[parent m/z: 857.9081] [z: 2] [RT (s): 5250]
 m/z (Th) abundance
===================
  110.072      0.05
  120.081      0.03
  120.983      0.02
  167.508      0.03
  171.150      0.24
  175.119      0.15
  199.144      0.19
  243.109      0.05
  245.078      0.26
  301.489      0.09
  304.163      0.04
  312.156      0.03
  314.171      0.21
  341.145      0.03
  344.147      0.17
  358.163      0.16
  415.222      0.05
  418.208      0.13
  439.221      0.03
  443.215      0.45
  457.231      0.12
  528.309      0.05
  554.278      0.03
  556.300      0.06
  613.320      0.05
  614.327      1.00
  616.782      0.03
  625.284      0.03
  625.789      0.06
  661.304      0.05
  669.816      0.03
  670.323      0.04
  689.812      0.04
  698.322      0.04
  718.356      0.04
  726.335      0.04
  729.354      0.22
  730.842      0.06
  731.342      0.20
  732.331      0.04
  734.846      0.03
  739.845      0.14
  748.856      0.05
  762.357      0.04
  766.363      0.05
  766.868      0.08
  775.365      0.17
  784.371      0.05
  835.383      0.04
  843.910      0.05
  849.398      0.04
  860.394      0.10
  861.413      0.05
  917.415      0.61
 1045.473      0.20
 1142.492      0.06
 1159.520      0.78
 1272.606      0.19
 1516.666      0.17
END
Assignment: VVDEINQGMDPVNER
Match confidence: 0.99
Lower-ranked matches: none close
PTMs: none
Formula: C70H115N21O27S
Theoretical neutral mass: 1713.7992 Da
Precursor mass error: +1.4 ppm
Backbone bonds with an ion: 12 of 14
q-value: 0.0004
Neutral mass: 1713.802 Da
Order taken from the database: P11-V12
Identified fragments: 171.150: a2, 175.119: y1, 199.144: b2, 243.109: internal NQ, 245.078: internal DE, 304.163: y2, 312.156: internal DPV, 314.171: b3, 344.147: internal VDE, 358.163: internal DEI, 415.222: a4, 418.208: y3, 443.215: b4, 457.231: internal VDEI, 556.300: b5, 614.327: y5, 729.354: y6, 849.398: prec-NH3++, 860.394: y7, 917.415: y8, 1045.473: y9, 1142.492: y10-NH3, 1159.520: y10, 1272.606: y11, 1516.666: y13

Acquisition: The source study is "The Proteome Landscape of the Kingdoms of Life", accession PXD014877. The sample: organism: Gallus gallus; fraction: high-pH fraction 7. Protein cleavage by trypsin. Fragment spectra were generated by HCD and measured on Q Exactive.